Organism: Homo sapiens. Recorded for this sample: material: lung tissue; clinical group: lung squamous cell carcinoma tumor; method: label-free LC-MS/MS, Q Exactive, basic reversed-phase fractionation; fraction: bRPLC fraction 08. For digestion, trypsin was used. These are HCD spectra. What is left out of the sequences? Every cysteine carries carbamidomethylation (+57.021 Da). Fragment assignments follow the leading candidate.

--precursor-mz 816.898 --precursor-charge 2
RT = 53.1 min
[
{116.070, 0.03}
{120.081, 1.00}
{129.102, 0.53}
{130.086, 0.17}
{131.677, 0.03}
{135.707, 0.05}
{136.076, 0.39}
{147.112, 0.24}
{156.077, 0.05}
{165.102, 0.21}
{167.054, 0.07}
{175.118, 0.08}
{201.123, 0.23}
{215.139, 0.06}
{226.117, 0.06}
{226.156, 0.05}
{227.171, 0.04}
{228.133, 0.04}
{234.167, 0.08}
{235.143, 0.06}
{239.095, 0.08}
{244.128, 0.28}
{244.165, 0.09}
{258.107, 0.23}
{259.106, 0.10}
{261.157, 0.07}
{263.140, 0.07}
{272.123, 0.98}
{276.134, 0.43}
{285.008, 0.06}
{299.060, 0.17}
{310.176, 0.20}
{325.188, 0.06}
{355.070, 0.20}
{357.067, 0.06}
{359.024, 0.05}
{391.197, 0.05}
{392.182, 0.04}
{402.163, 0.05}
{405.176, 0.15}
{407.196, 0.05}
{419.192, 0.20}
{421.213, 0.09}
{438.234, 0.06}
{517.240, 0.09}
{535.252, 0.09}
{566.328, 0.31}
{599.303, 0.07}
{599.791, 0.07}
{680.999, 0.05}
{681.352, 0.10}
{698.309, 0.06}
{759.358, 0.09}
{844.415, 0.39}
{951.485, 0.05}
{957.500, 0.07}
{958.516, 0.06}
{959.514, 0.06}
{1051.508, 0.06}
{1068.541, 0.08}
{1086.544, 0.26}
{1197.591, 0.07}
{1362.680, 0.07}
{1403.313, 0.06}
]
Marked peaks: F immonium 120.081; y1-H2O 129.102; y1-NH3 130.086; Y immonium 136.076; y1 147.112; a2 244.128; int(QE) 258.107; int(IF) 261.157; b2 272.123; int(FQ) 276.134; y2 310.176; a3 391.197; int(IYD) 392.182; int(FQE) 405.176; b3 419.192; y3 438.234; int(YDKQ) 535.252; y4 566.328; y5 681.352; y6 844.415; y7 957.500; y8-H2O 1068.541; y8 1086.544
Assignment: (carb)-DIFQEIYDKQYK (99%)
Modifications: carbamylation on the N-terminus
Monoisotopic mass: 1631.7831 Da
Source protein: Isocitrate dehydrogenase [NADP] cytoplasmic (IDH1, O75874)
Protein positions: 225-236
Order not fixed by the main ion series: D1-I2